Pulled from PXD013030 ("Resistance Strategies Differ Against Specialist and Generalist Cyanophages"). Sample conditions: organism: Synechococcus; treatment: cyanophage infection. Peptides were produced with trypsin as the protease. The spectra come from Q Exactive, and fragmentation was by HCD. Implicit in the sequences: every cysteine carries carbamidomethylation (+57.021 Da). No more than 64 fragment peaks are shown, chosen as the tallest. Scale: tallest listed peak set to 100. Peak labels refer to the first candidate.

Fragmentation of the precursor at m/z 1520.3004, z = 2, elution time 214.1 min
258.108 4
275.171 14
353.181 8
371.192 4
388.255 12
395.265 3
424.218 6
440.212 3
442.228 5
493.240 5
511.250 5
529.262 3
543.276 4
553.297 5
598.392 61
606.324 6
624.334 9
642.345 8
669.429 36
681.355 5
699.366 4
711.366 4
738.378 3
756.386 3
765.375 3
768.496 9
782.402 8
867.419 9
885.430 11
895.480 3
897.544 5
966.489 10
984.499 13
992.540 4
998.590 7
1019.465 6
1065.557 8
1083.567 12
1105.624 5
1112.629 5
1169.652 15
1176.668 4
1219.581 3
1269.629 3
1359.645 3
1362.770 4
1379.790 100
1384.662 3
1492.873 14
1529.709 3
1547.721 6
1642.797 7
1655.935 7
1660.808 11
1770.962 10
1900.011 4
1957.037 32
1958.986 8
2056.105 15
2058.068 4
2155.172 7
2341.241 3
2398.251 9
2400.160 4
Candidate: no peptide assigned
Measured neutral mass: 3038.586 Da